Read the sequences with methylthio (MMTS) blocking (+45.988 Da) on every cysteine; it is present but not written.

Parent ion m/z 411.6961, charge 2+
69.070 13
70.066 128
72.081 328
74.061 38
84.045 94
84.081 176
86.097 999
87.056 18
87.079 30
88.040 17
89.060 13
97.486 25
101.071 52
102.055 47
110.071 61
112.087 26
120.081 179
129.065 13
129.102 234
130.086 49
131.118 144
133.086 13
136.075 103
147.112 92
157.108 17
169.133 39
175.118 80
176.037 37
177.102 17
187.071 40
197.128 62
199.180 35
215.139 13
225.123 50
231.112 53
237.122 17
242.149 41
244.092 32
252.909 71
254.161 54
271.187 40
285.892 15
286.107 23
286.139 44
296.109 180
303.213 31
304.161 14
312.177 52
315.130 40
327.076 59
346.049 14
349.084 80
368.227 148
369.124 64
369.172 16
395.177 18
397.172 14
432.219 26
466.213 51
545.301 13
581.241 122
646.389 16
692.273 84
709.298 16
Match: LQDAVCK
Estimated probability: 99%
Elemental formula: C33H59N9O11S2; Mass error: +0.1 ppm; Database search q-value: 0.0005; Protein: Long-chain-fatty-acid--CoA ligase 4 (FAA4, P47912); Location: 627-633; Neutral mass: 821.378 Da; Residues the ladder does not order: none
Labelled peaks:
m/z 72.081: V immonium
m/z 84.045: Q-NH3 immonium
m/z 84.081: K-NH3 immonium
m/z 86.097: L/I immonium
m/z 88.040: D immonium
m/z 101.071: Q immonium
m/z 129.102: y1-H2O
m/z 130.086: y1-NH3
m/z 147.112: y1
m/z 187.071: DA internal
m/z 225.123: b2-NH3
m/z 242.149: b2
m/z 244.092: QD internal
m/z 286.139: DAV internal
m/z 296.109: y2
m/z 315.130: QDA internal
m/z 395.177: y3
m/z 466.213: y4
m/z 581.241: y5
m/z 692.273: y6-NH3
m/z 709.298: y6

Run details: Sample from Saccharomyces cerevisiae. Recorded for this sample: material: whole cell lysate, affinity pulldown eluate; medium: YPD; time: mid-exponential phase. Cleaved with trypsin. These spectra were measured on Q Exactive.